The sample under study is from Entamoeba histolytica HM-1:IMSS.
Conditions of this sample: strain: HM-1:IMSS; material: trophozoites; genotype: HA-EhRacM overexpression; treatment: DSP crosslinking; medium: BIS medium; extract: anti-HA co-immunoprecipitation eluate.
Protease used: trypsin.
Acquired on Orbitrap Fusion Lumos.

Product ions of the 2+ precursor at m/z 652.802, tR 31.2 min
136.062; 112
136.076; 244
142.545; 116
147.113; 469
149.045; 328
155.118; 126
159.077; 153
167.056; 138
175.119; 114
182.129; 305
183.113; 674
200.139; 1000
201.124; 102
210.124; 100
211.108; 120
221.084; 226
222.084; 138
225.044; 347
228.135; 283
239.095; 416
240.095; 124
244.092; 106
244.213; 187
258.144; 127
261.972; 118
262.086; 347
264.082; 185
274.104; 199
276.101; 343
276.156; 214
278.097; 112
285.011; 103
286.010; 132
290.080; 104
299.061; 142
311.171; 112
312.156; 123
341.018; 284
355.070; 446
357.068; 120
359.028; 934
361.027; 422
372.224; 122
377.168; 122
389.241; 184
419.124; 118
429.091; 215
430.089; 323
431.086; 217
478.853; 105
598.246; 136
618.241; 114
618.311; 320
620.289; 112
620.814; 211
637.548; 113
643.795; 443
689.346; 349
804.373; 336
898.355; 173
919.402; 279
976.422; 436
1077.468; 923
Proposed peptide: QVTGDDANDLEK (0.99)
Modifications: none; Calculated mass: 1303.5892 Da; Intensity explained: 40%; Bonds covered: 9 of 11; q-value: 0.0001; From protein: Myosin heavy chain (EHI_140720, C4M3P4); Location: 1044-1055; Stretches of unproven order: Q1-V2, N8-D9
Peak assignments:
147.113	y1
276.156	y2
389.241	y3
618.311	y5
689.346	y6
804.373	y7
919.402	y8
976.422	y9
1077.468	y10
228.135	b2
258.144	y2-H2O
210.124	b2-H2O
211.108	b2-NH3
311.171	b3-H2O
312.156	b3-NH3
598.246	b6-H2O
898.355	b9-H2O
200.139	a2
643.795	precursor-H2O(2+)
274.104	internal TGD